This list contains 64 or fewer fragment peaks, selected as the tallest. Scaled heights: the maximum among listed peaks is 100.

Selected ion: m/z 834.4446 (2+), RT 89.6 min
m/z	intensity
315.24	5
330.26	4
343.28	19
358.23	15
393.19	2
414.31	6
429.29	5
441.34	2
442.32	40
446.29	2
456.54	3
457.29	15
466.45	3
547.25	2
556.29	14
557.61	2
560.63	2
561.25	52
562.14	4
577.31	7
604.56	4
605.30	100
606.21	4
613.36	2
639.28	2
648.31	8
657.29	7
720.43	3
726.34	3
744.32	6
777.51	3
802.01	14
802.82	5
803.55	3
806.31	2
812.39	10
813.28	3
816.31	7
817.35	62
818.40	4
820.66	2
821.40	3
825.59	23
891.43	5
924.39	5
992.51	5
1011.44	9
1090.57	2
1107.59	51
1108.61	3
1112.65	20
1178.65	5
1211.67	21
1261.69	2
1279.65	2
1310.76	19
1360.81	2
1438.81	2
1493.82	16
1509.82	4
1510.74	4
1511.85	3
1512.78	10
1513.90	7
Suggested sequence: (tmt)-QVVTSFTDATVDR (prob. 0.99)
Modifications: a TMT 6/10/11-plex tag on the N-terminus; Monoisotopic mass: 1666.8729 Da; Precursor error: +1.0 ppm; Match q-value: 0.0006; Protein: Delta-1-pyrroline-5-carboxylate dehydrogenase 12A1 (PAPYR_7217, A0ABQ8UDH5); Neutral mass: 1666.875 Da
Ion assignments: a1 at 330.26, b1 at 358.23, a2 at 429.29, b2 at 457.29, b3 at 556.29, y5 at 561.25, y5 isotope at 562.14, b4-H2O at 639.28, b4 at 657.29, b5-H2O at 726.34, b5 at 744.32, y7 at 777.51, precursor-H2O^2+ at 825.59, b6 at 891.43, y8 at 924.39, b7 at 992.51, y9 at 1011.44, b8-NH3 at 1090.57, b8 at 1107.59, b8 isotope at 1108.61, y10 at 1112.65, b9 at 1178.65, y11 at 1211.67, b10-H2O at 1261.69, b10 at 1279.65, y12 at 1310.76, b11-H2O at 1360.81, b12 at 1493.82

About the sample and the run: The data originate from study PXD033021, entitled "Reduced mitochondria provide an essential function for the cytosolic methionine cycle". The origin of the sample is Paratrimastix pyriformis. Sample details: material: cells; tmt channels: differential centrifugation subcellular fractions (LOPIT). The peptides result from digestion with trypsin. The fragmentation method was CID, and the measurements were made on Orbitrap Fusion. Fragment tolerance: 0.5 m/z.